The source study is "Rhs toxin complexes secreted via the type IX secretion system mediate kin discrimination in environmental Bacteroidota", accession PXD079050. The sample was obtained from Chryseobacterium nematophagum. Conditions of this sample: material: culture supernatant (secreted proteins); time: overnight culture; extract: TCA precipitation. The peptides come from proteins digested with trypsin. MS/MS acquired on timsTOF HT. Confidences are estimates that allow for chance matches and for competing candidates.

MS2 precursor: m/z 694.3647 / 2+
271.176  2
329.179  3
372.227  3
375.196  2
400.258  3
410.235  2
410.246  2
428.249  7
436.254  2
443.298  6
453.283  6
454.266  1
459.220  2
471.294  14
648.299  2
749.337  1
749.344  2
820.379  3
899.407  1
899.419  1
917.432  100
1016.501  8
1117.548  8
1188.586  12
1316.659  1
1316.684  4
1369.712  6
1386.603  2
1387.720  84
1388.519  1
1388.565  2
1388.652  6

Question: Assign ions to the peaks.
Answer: 375.196 [y(3) +AER]; 648.299 [y(6) +ASD]; 749.344 [y(7) +T]; 820.379 [y(8) +A]; 917.432 [y(9) +P]; 459.220 [y(9)++]; 1016.501 [y(10) +V]; 1117.548 [y(11) +T]; 1188.586 [y(12) +A]; 1316.684 [y(13) +K]; 271.176 [b(3) +AKA]; 372.227 [b(4) +T]; 471.294 [b(5) +V]; 899.419 [y(9)-H2O]; 453.283 [b(5)-H2O]; 454.266 [b(5)-NH3]; 443.298 [a(5)]; 1387.720 [parent]; 400.258 [KATV internal]

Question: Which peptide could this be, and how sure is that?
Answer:
1. AKATVPATASDAER - 0.99

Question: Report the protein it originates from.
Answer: OmpA family protein (D1632_04170, A0A3M7LHT4), residues 433 to 446 (shared; other genes: 1).

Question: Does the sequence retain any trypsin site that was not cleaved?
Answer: Cleavage did not occur after K2; the total is 1.

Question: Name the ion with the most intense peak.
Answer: The peak at m/z 917.432 belongs to y(9), i.e. the last 9 residues (PATASDAER), charge 1+.